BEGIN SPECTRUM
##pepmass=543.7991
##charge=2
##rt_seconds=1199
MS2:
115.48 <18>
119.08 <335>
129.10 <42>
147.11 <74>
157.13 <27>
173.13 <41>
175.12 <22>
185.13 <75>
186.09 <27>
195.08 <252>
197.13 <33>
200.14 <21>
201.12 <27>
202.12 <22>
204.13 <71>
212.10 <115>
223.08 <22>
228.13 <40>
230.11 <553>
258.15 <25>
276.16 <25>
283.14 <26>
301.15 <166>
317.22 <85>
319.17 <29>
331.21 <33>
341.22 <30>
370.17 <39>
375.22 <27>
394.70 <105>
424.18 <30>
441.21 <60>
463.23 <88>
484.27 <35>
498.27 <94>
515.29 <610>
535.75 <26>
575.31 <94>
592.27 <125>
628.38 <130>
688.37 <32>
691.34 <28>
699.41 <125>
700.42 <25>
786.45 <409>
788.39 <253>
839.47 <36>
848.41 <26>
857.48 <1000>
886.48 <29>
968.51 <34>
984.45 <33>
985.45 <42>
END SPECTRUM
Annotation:
mz,ion
175.12,y1
319.17,y3
515.29,y5
258.15,y5^2+
628.38,y6
699.41,y7
786.45,y8
857.48,y9
230.11,b2
301.15,b3
498.27,y5-17
839.47,y9-18
968.51,y10-17
484.27,y10-18^2+
212.10,b2-18
283.14,b3-18
370.17,b4-18
441.21,b5-18
202.12,a2
157.13,int(AI-28)
185.13,int(AI)
197.13,int(PV)
Rank 1: TQASAIPVGSR
P(correct): 99%
Calculated monoisotopic mass: 1085.5829 Da; Precursor error: +0.7 ppm; Species: Canis lupus

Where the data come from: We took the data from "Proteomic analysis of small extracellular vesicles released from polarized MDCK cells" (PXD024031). The material is from Canis lupus familiaris. Serum-free media cleared by stepwise centrifugation and 0.22 µm filtration; sEVs pelleted by ultracentrifugation (P100); TCA precipitation; DTT/iodoacetic acid; trypsin; SCX and C18 tip cleanup; EASY-nLC 1200 with Q Exactive Plus, data-dependent MS/MS. Experimental condition: strain: MDCK; material: small extracellular vesicles (100,000 g pellet) from conditioned medium; medium: culture medium without fetal bovine serum. The protease used was trypsin.